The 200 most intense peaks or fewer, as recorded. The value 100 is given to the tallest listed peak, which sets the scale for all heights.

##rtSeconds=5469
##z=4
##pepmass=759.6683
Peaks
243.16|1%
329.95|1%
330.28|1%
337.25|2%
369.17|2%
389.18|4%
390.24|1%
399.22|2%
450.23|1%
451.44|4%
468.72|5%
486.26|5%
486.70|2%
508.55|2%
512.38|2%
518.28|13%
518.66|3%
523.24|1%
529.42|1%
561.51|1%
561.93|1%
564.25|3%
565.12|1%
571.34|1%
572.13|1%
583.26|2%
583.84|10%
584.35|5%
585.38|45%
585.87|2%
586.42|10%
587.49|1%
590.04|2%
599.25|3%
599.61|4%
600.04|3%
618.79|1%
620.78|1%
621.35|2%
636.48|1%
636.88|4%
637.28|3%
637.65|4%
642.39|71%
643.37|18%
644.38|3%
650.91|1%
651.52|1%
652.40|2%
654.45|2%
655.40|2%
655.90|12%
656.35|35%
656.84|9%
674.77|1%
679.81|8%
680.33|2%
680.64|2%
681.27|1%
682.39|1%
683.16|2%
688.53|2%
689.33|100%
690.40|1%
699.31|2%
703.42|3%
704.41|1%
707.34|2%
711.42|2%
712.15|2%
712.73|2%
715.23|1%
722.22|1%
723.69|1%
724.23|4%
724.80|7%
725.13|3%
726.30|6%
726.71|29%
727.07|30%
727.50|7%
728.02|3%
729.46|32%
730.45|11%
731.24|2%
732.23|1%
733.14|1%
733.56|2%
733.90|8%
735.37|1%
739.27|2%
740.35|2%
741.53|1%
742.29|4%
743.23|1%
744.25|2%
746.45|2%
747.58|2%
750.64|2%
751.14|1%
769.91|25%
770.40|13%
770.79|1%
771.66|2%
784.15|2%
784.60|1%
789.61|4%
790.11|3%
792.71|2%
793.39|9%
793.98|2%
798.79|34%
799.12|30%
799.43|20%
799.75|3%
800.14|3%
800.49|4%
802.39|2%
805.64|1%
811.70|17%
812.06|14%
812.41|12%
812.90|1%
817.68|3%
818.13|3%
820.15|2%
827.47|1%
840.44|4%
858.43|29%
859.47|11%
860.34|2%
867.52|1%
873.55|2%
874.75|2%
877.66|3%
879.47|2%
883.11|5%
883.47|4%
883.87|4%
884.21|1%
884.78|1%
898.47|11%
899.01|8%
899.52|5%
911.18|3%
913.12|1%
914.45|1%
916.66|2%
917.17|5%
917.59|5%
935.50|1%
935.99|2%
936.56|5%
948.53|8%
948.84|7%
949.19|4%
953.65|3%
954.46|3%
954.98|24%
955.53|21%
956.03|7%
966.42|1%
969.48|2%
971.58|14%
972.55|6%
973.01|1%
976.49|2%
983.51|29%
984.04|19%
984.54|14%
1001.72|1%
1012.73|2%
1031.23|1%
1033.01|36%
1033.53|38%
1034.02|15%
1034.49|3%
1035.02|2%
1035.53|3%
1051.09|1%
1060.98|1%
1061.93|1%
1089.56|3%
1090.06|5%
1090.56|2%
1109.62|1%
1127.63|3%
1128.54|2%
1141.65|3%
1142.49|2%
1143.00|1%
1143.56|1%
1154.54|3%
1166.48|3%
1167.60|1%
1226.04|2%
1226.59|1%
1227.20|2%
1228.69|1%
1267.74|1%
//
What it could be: {"(tmtpro)-TTSGDIGVMPGHQPLLGVLESGPVTIR": "99%"}
Modified residues: a TMTpro tag on the N-terminus
Formula: C127[13C]7H224N34[15N]2O41S
Calculated mass: 3034.6446 Da
Share of listed intensity explained: 31%
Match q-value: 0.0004
Protein: ATP synthase epsilon chain (atpC, A0A291QFD2)
Protein positions: 28-54
Protein's organism: Streptomyces formicae
Precursor neutral mass: 3034.644 Da
Residues whose order the peaks leave open: T1-G7, P10-Q13, P14-L15, P23-V24, T25-R27
Peak annotations: 389.18 -> y_3, 585.38 -> y_5, 642.39 -> y_6, 729.46 -> y_7, 858.43 -> y_8, 971.58 -> y_9, 1127.63 -> y_11, 936.56 -> b_7, 518.28 -> b_8(2+), 583.84 -> b_9(2+), 793.39 -> b_13(2+), 898.47 -> b_15(2+), 954.98 -> b_16(2+), 983.51 -> b_17(2+), 1033.53 -> b_18(2+), 1089.56 -> b_19(2+), 711.42 -> y_7-H2O, 840.44 -> y_8-H2O, 390.24 -> y_3+i, 643.37 -> y_6+i, 730.45 -> y_7+i, 859.47 -> y_8+i, 972.55 -> y_9+i, 1128.54 -> y_11+i

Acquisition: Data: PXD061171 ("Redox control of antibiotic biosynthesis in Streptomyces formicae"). The analysed material came from Streptomyces formicae. Sample details: material: whole-cell biomass; medium: SFM agar; time: 5 days growth. The protease used was trypsin. Fragmentation by CID; spectra measured on Orbitrap Eclipse. The fragment scans are low resolution (about ±0.5 m/z).